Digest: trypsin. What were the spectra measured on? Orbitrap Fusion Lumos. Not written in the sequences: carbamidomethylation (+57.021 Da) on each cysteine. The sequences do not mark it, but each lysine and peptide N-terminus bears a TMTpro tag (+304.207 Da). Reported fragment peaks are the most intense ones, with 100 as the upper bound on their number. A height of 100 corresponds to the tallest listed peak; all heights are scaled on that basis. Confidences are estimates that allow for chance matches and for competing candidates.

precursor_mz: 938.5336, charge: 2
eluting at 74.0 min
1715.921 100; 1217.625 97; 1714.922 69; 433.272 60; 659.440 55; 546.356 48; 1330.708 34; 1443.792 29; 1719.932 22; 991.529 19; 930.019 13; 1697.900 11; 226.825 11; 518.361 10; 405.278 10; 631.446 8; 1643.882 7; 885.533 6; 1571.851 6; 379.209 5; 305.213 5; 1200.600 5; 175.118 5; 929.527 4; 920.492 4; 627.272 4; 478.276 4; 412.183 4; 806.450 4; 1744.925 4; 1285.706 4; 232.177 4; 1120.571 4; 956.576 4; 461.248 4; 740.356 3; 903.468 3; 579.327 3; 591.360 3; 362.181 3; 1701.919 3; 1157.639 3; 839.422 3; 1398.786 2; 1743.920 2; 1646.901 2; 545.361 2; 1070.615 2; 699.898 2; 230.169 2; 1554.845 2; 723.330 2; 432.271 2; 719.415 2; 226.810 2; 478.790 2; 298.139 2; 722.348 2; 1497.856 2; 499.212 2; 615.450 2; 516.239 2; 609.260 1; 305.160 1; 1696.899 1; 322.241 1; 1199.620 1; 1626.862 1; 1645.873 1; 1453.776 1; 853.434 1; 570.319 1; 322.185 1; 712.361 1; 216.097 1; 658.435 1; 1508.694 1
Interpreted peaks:
mz,ion
175.12,y1+
216.10,internal SQ
298.14,internal PEA
305.16,y2-NH3+
305.21,tag ion
322.19,y2+
362.18,y3-NH3+
379.21,y3+
405.28,a1+
412.18,internal PEAN
433.27,b1+
461.25,y4-NH3+
478.28,y4+
499.21,internal PEANS
518.36,a2+
546.36,b2+
591.36,y5+
627.27,internal PEANSQ
631.45,a3+
659.44,b3+
719.42,y6+
806.45,y7+
885.53,b5+
903.47,y8-NH3+
920.49,y8+
929.53,prec-H2O++
930.02,prec-NH3++
956.58,b6+
991.53,y9+
1070.62,b7+
1120.57,y10+
1157.64,b8+
1199.62,y11-H2O+
1200.60,y11-NH3+
1217.63,y11+
1285.71,b9+
1330.71,y12+
1398.79,b10+
1443.79,y13+
1497.86,b11+
Candidate: QILPEANSQIVGFR - 0.99
Mods: only the fixed ones; Molecular formula: C78[13C]7H139N21[15N]2O24; Precursor error: -0.7 ppm; Cleavages seen: 13 of 13